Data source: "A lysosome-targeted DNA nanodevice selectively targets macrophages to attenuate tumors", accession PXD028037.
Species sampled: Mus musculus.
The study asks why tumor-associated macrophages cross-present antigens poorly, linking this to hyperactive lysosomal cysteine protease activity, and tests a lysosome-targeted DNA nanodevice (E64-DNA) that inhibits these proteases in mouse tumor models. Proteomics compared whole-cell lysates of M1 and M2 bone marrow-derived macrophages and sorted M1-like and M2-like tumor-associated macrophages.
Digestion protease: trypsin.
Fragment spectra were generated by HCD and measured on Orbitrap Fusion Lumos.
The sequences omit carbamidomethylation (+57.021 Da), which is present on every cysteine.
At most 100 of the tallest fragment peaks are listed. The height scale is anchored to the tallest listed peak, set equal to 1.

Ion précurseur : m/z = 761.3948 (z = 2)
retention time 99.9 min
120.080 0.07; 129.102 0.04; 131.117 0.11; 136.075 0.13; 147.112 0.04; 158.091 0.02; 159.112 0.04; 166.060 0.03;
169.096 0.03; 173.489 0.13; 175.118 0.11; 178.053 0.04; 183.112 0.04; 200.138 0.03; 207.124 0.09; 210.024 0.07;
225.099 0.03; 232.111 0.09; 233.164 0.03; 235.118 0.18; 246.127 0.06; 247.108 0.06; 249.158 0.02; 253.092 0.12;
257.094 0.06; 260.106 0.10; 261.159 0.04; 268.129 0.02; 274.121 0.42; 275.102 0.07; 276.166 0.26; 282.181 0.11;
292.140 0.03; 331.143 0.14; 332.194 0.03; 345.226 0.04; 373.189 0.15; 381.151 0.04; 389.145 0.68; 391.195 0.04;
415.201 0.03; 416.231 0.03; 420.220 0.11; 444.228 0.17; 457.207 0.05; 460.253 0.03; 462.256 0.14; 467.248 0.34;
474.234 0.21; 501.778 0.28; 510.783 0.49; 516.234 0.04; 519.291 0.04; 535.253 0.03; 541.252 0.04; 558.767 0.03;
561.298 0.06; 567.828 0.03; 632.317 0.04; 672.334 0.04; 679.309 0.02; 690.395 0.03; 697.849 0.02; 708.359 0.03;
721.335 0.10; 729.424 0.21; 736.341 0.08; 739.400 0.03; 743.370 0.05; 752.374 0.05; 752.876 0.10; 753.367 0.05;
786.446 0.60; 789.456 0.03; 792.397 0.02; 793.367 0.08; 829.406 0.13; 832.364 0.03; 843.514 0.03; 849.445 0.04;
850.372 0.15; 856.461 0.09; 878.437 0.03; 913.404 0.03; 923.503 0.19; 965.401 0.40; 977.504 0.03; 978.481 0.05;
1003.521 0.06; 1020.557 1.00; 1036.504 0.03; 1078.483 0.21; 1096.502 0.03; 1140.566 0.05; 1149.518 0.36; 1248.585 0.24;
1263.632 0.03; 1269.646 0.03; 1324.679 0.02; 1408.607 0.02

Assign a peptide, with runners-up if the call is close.
(pyro)-QYNIPHGPIVGSTR - 0.99

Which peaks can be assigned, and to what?
imm Y 136.075, y1-NH3 158.091, y1 175.118, int PH-CO 207.124, int PH 235.118, a2 247.108, b2-H2O 257.094, b2 275.102, y2 276.166, int PHG 292.140, b3 389.145, int YNI 391.195, y4 420.220, y9++ 462.256, y10-H2O++ 501.778, y10++ 510.783, y5 519.291, y7 729.424, b6 736.341, p-NH3++ 752.876, y8 786.446, b7 793.367, y9 923.503, y10 1020.557